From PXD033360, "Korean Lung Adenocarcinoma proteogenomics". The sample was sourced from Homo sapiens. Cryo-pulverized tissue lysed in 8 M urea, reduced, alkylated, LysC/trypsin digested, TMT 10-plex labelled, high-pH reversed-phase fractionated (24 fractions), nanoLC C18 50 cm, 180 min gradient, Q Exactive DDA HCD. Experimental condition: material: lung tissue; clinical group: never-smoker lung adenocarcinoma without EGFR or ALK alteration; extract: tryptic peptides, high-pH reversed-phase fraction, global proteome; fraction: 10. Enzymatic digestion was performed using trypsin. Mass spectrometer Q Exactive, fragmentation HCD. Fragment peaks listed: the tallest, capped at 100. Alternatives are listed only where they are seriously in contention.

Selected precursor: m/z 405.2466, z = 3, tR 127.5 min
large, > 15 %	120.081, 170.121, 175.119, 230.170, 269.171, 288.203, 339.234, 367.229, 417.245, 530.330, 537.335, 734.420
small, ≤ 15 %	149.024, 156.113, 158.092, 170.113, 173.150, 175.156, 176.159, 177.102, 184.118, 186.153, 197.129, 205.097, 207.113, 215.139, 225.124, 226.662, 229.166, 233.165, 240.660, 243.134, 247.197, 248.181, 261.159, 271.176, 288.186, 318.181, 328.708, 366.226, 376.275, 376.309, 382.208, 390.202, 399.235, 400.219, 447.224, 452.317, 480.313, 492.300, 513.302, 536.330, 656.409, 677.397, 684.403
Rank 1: [+229.1629]-HLGFIEIR (firm, 99%)
Modifications: a TMT 6/10/11-plex tag on the N-terminus
Calculated mass: 1212.7182 Da
Precursor mass error: -0.2 ppm
Share of listed intensity explained: 85%
Protein: Putative RNA-binding protein Luc7-like 2 (LUC7L2, Q9Y383)
Taxon: Homo sapiens
Precursor neutral mass: 1212.718 Da
Cleavage: one end was not made by the enzyme
Ions assigned:
ion	m/z
y1 +R	175.119
y2 +I	288.203
y3 +E	417.245
y4 +I	530.330
y5 +F	677.397
y6 +G	734.420
b1 +[+229.1629]-H	367.229
b1++	184.118
b2 +L	480.313
b2++	240.660
b3 +G	537.335
b3++	269.171
b4 +F	684.403
y1-NH3	158.092
y2-NH3	271.176
y3-H2O	399.235
y3-NH3	400.219
y4-NH3	513.302
a1	339.234
a2	452.317
a4	656.409
int GF-CO	177.102
int GF	205.097
int IE-CO	215.139
int IE-H2O	225.124
int FI-CO	233.165
int IE	243.134
int FI	261.159
int LGF	318.181
int FIE	390.202
int GFIE	447.224
F immonium	120.081
tag ion	230.170